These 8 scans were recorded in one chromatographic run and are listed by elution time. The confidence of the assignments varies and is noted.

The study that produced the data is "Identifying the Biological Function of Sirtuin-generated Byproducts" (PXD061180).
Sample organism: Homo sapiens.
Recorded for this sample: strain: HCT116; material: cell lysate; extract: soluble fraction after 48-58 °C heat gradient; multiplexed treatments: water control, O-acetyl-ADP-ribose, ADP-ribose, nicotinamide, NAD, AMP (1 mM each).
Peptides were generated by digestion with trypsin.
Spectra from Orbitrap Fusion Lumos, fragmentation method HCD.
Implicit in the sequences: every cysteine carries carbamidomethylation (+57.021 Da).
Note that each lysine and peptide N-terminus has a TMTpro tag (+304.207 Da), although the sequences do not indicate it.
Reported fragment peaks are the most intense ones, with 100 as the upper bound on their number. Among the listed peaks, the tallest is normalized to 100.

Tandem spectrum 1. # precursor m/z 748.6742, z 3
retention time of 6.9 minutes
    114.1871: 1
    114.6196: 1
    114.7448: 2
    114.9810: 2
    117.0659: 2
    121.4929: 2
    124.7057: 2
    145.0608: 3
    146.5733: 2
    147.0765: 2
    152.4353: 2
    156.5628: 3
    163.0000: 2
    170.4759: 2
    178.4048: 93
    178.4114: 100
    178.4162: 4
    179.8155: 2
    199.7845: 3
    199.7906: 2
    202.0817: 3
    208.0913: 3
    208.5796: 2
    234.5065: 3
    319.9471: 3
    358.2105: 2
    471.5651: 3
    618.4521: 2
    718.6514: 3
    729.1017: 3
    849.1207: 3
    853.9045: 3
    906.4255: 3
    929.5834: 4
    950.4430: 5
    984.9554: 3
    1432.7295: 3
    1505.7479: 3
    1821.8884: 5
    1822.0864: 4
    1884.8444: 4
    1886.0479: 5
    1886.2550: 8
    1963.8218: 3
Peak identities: no assignments
Leading candidate: none found

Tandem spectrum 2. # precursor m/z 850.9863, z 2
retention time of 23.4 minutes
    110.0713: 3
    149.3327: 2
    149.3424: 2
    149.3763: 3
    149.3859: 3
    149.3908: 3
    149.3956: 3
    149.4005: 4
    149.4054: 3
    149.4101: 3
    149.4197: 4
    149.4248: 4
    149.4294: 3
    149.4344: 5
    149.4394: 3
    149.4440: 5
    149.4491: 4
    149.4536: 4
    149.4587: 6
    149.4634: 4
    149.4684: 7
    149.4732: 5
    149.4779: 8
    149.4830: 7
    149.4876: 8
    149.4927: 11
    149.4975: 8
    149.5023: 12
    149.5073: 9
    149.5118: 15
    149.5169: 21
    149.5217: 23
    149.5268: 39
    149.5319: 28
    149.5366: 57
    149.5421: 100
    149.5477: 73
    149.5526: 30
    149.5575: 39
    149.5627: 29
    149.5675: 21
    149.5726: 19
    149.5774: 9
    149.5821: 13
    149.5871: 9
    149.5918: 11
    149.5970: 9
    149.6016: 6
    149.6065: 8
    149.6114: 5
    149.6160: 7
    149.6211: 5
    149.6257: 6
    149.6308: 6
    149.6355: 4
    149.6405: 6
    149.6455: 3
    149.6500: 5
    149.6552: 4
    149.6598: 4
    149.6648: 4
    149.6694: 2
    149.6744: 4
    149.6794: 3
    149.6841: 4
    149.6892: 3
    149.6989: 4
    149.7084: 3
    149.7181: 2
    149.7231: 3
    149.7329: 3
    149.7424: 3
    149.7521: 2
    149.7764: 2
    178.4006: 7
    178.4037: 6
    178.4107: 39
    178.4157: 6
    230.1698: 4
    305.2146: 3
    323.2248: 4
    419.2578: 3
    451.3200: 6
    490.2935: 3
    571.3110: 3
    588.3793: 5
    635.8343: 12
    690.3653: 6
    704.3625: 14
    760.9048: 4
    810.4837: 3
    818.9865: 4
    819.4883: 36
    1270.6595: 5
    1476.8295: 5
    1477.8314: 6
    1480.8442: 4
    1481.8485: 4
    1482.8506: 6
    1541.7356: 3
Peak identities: 451.3200 y1+ +K; 588.3793 y2+ +H; 419.2578 b1+ +N; 490.2935 b2+ +A; 818.9865 parent-CH4SO++; 110.0713 imm(H); 305.2146 whole tag
Leading candidate: NAYTM(+15.99)VLHK
Assignment confidence: fairly confident, 90%
Monoisotopic mass: 1699.9577 Da; Explained intensity: 3%

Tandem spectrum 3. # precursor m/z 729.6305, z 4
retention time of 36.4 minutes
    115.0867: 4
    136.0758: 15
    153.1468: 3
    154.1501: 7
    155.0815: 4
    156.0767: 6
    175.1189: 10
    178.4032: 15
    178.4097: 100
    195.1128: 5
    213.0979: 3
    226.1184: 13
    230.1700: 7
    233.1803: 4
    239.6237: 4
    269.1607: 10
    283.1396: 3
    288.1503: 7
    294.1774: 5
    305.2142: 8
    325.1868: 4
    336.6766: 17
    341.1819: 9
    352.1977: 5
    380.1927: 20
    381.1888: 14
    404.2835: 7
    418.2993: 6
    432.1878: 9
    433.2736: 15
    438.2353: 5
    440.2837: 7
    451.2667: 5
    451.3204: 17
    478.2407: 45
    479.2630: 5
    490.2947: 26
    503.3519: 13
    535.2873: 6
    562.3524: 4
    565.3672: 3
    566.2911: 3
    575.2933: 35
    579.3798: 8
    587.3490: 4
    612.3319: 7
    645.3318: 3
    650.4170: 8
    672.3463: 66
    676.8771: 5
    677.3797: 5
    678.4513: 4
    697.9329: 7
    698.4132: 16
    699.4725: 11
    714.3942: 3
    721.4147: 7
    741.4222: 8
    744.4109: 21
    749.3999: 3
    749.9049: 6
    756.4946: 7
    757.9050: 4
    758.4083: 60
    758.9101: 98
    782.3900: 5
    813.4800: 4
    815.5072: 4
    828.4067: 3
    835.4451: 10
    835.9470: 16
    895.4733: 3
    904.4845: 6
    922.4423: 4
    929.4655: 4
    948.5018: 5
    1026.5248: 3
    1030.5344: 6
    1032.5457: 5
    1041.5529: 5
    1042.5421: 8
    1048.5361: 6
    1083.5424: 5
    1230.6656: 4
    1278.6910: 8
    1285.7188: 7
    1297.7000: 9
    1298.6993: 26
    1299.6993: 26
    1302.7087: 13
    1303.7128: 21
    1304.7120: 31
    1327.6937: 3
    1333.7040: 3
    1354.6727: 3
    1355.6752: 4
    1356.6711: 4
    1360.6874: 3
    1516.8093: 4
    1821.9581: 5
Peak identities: no assignments
Leading candidate: not identified

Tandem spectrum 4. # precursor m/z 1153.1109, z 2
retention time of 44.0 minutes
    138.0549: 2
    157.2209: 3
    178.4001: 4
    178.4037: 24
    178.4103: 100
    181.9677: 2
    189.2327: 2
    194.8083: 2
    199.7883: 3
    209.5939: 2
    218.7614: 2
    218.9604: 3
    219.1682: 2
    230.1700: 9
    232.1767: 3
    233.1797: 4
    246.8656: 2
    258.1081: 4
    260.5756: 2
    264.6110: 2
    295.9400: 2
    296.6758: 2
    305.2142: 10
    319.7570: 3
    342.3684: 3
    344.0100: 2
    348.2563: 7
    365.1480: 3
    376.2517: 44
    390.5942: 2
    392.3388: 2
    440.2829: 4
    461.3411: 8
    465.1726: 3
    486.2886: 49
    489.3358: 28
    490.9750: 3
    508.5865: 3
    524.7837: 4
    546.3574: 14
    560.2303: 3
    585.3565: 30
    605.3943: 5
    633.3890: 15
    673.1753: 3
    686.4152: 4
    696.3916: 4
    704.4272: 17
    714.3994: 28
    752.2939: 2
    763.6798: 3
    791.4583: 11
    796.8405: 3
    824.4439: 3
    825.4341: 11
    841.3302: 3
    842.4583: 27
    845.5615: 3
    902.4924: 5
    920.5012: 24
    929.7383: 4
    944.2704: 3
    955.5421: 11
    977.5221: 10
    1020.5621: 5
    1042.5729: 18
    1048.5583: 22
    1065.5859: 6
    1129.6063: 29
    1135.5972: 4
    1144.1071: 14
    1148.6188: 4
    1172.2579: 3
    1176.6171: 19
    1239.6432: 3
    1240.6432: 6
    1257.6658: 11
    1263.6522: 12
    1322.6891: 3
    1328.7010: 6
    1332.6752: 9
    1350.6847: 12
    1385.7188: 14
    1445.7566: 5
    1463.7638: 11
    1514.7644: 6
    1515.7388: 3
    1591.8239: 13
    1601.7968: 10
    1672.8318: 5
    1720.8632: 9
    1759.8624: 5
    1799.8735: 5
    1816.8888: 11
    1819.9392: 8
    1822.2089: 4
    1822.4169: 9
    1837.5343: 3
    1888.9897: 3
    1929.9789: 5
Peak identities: no assignments
Leading candidate: none found

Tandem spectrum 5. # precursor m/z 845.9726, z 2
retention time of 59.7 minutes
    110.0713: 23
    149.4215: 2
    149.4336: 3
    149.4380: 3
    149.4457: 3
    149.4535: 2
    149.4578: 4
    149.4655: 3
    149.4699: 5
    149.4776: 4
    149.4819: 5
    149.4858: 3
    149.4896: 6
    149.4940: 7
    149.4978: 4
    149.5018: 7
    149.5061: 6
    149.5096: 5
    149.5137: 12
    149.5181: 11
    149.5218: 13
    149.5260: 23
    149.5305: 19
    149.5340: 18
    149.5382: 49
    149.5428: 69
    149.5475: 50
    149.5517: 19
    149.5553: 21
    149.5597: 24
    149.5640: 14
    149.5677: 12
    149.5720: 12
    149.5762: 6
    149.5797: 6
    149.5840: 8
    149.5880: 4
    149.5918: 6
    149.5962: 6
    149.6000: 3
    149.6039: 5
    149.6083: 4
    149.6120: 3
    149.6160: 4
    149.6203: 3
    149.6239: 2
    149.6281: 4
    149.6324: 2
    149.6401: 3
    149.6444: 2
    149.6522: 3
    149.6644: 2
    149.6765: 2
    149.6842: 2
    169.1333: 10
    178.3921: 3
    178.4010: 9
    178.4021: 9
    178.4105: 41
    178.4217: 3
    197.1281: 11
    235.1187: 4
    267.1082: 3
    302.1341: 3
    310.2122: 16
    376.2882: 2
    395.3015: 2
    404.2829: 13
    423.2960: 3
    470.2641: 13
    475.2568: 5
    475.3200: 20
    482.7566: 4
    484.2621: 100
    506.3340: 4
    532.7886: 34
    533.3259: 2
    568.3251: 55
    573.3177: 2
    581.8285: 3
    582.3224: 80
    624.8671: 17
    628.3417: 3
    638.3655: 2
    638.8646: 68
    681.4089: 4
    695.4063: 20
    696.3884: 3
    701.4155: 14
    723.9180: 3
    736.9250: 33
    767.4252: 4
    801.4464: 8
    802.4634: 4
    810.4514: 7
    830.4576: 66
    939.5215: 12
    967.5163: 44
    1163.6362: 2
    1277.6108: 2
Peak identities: no assignments
Leading candidate: no peptide assigned

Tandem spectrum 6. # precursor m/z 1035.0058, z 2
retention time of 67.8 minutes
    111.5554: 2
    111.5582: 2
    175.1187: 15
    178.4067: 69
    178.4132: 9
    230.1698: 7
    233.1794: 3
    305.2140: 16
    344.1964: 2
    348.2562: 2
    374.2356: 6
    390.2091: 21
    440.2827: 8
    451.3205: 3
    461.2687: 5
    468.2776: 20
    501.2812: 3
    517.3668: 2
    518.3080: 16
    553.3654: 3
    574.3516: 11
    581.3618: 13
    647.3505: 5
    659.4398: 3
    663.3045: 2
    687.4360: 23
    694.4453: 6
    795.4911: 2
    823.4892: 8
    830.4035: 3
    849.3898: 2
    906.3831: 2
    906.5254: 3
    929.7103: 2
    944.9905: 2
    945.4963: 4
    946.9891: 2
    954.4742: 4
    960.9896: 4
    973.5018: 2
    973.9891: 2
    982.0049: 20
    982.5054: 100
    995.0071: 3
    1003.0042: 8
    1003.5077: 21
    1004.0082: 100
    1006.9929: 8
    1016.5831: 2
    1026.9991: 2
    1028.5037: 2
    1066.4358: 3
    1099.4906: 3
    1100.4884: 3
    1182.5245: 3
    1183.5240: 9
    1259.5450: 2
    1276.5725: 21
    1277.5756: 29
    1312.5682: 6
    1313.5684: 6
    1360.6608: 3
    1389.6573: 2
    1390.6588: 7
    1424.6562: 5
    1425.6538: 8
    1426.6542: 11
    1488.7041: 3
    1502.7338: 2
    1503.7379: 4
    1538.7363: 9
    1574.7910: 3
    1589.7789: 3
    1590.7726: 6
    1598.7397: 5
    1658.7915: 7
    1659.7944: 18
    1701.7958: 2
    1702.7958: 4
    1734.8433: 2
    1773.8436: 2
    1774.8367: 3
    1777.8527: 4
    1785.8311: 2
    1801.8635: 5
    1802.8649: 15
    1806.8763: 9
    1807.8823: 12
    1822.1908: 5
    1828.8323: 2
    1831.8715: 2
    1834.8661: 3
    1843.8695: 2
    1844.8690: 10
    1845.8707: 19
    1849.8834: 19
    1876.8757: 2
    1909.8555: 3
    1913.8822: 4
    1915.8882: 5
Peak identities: 175.1187 y1+ +R; 518.3080 y4+ +PFV; 647.3505 y5+ +E; 1099.4906 y8+ +YCE; 468.2776 b1+ +Y; 581.3618 b2+ +I; 694.4453 b3+ +L; 823.4892 b4+ +E; 501.2812 y4-NH3+; 1182.5245 y9-CH4SO+; 1424.6562 y11-CH4SO+; 906.5254 b5-CH4SO+; 1876.8757 b12-H2O+; 440.2827 a1+; 553.3654 a2+; 795.4911 a4+; 1003.0042 parent-CH4SO++; 305.2140 whole tag; 1100.4884 y8+ isotope; 1425.6538 y11-CH4SO+ isotope; 1426.6542 y11-CH4SO+ 2nd isotope
Leading candidate: YILEM(+15.99)YCEEPFVR
Assignment confidence: fairly confident, 90%
Monoisotopic mass: 2067.9970 Da; Explained intensity: 18%

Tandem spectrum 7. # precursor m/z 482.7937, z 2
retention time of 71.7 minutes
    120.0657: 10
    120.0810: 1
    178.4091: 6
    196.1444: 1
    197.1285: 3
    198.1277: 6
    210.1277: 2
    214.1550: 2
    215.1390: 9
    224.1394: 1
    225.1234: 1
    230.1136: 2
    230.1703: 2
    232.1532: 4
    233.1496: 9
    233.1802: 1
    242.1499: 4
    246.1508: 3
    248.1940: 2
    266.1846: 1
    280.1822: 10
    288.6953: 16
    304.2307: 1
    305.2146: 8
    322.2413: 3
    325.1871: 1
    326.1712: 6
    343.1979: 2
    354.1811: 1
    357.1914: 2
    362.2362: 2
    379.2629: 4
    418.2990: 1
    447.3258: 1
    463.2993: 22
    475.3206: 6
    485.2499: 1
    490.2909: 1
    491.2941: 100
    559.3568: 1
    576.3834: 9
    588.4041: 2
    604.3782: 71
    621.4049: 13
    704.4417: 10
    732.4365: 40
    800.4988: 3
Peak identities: no assignments
Leading candidate: not identified

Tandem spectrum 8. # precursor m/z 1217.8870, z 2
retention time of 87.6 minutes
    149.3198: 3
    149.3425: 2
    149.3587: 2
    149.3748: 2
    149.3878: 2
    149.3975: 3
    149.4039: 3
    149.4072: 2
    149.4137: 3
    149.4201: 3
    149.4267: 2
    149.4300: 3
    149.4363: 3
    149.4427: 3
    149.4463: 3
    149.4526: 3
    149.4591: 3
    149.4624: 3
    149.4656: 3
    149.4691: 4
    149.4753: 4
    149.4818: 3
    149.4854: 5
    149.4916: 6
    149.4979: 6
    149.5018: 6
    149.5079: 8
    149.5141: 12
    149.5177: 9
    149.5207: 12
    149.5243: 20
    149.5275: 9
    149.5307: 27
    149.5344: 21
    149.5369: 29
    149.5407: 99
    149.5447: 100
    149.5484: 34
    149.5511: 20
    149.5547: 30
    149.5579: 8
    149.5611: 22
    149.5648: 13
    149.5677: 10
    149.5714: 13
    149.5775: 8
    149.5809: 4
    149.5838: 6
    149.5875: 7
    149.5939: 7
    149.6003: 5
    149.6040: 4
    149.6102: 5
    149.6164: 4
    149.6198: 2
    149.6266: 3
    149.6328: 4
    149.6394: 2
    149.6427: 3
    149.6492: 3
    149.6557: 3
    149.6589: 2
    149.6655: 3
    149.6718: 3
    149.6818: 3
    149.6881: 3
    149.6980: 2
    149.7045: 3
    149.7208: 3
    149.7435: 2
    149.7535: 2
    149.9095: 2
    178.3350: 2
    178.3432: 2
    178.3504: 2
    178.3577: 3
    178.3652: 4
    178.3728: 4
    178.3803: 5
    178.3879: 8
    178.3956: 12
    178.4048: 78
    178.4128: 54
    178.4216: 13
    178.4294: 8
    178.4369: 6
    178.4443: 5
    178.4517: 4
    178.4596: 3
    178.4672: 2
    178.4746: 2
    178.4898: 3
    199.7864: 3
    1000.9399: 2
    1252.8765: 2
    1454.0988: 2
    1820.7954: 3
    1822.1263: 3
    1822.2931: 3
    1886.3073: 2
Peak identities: no assignments
Leading candidate: not identified